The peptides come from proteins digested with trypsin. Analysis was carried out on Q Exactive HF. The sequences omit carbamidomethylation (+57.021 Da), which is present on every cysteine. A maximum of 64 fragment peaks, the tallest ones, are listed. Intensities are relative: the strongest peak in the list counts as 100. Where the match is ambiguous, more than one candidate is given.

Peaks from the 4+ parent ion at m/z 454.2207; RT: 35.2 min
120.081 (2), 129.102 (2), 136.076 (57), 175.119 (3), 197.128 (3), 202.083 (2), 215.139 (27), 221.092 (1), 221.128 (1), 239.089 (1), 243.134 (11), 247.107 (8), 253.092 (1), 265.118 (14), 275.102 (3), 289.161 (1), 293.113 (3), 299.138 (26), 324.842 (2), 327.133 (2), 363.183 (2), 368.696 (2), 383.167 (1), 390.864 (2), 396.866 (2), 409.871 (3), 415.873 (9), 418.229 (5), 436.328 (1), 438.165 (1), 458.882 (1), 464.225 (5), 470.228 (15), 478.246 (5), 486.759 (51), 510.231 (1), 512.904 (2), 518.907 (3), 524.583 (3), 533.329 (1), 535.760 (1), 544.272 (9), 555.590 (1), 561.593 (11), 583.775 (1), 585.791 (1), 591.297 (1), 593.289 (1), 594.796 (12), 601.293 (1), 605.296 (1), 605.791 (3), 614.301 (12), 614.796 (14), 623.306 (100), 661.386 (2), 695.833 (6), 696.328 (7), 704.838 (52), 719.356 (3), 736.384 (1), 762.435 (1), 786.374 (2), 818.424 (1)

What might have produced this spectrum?
LEYYGTDHVQYRNR (firm)

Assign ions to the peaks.
623.306 -> y10^2+, 136.076 -> Y immonium, 704.838 -> y11^2+, 486.759 -> y7^2+, 215.139 -> a2, 299.138 -> internal-YY-CO, 470.228 -> y11^3+, 614.796 -> y10-NH3^2+, 265.118 -> internal-EY-CO, 594.796 -> y9^2+, 614.301 -> y10-H2O^2+, 243.134 -> b2, 415.873 -> y10^3+, 544.272 -> y8^2+, 696.328 -> y11-NH3^2+, 695.833 -> y11-H2O^2+, 418.229 -> y6^2+, 478.246 -> y7-NH3^2+, 524.583 -> y12^3+, 175.119 -> y1, 719.356 -> y5-NH3, 293.113 -> internal-EY, 275.102 -> internal-EY-H2O, 396.866 -> y9^3+, 786.374 -> y12^2+, 327.133 -> internal-YY, 363.183 -> y8^3+, 368.696 -> y5^2+, 324.842 -> y7^3+, 818.424 -> y6-NH3, 736.384 -> y5, 535.760 -> y8-NH3^2+, 585.791 -> y9-H2O^2+, 591.297 -> y4-NH3, 221.092 -> internal-YG, 253.092 -> internal-DH, 289.161 -> y2

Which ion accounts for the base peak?
Peak at m/z 623.306, assigned y10^2+: the last 10 residues (GTDHVQYRNR), charge 2+.

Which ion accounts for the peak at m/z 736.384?
It is y5 at m/z 736.384: the last 5 residues (QYRNR), charge 1+.

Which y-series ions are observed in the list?
y1, y2, y5, y6, y7, y8, y9, y10, y11 and y12.

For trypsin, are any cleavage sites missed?
1 left uncut: after R12.